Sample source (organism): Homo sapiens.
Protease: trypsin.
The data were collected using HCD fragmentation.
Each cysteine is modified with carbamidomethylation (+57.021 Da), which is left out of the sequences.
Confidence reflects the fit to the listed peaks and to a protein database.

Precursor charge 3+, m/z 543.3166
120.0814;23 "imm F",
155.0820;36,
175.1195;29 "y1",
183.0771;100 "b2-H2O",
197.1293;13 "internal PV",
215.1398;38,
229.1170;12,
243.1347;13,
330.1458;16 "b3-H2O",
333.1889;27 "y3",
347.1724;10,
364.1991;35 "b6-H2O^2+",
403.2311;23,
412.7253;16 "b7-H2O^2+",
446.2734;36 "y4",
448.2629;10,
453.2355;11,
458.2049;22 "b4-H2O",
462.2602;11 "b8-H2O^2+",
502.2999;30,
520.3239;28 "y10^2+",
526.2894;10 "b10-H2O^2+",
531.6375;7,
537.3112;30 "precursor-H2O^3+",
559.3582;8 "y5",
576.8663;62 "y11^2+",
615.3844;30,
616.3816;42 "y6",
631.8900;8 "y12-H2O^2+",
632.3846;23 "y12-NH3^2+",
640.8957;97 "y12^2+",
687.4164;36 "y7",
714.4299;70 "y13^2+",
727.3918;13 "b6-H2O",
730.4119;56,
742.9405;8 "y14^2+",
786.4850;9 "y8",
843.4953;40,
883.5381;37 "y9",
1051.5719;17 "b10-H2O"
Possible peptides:
1. [+42.0106]-TGFQLRPVAGLLSAR [high, 99%]
Calculated monoisotopic mass: 1626.9206 Da
Matched intensity: 72%
Backbone bonds with an ion: 13 of 14
Protein: Tyrosine 3-monooxygenase (TH, P07101)
Location: 314-328
Measured neutral mass: 1626.928 Da
Order not shown by the fragments: S13-A14